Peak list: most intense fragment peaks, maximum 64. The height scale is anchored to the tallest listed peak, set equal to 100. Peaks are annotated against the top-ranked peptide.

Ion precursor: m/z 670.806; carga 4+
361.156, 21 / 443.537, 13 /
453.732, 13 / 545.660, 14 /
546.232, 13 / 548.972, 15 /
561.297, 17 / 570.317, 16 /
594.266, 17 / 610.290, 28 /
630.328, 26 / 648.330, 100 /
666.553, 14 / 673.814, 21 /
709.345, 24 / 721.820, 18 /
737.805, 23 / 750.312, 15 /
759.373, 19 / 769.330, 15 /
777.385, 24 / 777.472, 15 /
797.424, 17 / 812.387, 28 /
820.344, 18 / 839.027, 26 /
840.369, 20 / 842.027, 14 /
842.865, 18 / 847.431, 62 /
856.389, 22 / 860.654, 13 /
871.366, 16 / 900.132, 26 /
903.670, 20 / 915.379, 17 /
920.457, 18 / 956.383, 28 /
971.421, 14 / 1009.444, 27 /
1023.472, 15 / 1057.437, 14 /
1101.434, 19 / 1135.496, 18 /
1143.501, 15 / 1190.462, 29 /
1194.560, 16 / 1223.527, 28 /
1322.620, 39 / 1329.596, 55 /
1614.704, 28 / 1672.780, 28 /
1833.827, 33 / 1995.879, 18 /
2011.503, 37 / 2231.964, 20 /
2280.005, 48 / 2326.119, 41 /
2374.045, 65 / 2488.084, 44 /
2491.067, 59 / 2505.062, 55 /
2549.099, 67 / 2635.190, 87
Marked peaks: {"y4": 561.297, "y5-H2O": 630.328, "y5": 648.330, "parent-NH3(4+)": 666.553, "y6-NH3": 759.373, "b16(2+)": 812.387, "y7": 847.431, "y24(3+)": 856.389, "y9": 1057.437, "b18": 1833.827, "b22-NH3": 2231.964, "b24-H2O": 2488.084, "y24-H2O": 2549.099}
Sequences that fit:
1) LDQGNLHTSVSSAQGQDAAQSEEKR with an aluminium ion in place of three protons (+23.958 Da) (unlocalised) - 0.40
Precursor neutral mass: 2679.195 Da

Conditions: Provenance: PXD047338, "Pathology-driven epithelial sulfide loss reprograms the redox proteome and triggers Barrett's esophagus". Sample source (organism): Homo sapiens. Conditions of this sample: material: esophageal biopsy. Proteins were cut into peptides with trypsin. For these measurements the instrument was timsTOF Pro 2.